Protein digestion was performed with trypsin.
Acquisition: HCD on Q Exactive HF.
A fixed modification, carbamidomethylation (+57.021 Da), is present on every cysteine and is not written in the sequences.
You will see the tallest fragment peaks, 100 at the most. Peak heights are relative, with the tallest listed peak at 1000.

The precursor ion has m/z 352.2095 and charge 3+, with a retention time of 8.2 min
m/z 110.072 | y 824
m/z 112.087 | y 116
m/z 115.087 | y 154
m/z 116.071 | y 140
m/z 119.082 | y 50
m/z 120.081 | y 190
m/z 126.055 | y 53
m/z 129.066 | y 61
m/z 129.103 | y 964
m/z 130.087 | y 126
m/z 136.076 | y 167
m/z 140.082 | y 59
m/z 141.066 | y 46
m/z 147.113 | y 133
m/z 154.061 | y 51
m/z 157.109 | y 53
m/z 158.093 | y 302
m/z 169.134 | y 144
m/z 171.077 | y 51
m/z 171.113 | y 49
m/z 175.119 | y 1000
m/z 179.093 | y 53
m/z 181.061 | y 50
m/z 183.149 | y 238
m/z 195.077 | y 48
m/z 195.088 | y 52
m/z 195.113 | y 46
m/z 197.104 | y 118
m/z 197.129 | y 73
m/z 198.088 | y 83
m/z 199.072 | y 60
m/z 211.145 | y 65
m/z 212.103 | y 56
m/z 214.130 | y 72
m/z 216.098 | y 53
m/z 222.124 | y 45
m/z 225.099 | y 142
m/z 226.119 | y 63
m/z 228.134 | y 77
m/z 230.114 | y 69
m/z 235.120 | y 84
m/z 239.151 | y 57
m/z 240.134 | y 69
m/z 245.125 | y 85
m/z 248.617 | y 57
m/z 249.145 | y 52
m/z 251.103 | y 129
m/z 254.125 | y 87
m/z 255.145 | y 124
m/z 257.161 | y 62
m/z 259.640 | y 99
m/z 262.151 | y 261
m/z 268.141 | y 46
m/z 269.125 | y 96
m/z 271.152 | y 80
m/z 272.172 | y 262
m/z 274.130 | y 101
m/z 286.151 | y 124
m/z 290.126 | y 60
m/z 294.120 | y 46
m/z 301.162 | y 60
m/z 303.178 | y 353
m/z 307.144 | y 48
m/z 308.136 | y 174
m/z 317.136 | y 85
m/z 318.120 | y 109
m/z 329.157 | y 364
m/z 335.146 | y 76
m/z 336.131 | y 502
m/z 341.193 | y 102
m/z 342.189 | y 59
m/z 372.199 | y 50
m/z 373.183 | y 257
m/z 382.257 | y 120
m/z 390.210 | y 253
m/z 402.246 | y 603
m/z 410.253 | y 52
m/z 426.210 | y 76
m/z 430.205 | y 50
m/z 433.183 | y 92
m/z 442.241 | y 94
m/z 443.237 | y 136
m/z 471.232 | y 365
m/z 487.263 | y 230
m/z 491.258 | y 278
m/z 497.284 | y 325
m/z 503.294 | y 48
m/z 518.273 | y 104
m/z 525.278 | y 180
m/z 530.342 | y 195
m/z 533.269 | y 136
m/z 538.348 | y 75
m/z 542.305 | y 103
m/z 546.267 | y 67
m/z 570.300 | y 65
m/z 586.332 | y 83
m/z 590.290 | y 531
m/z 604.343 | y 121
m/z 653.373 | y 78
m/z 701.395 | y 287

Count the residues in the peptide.
9 amino acid residues.

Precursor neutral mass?
1053.607 Da, obtained as 3 × (m/z − 1.00728).

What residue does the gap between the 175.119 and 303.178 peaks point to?
A difference of 128.059 is observed; it matches glutamine (Q), residue mass 128.059.

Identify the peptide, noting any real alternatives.
DGRPVKVQR
Assignment confidence: secure
Alternative assignments: none found

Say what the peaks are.
175.119 -> y1 +R; 303.178 -> y2 +Q; 402.246 -> y3 +V; 530.342 -> y4 +K; 329.157 -> b3 +DGR; 426.210 -> b4 +P; 525.278 -> b5 +V; 653.373 -> b6 +K; 157.109 -> y1-H2O; 158.093 -> y1-NH3; 286.151 -> y2-NH3; 257.161 -> y4-NH3++; 301.162 -> a3; 497.284 -> a5; 410.253 -> internal GRPV; 112.087 -> immonium R-NH3

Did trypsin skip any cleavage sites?
The number of missed sites is 1: after K6.

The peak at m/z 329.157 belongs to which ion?
mz=329.157; ion=b3; description=the first 3 residues (DGR), charge 1+

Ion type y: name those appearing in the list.
y1, y2, y3 and y4.

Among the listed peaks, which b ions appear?
b3, b4, b5 and b6.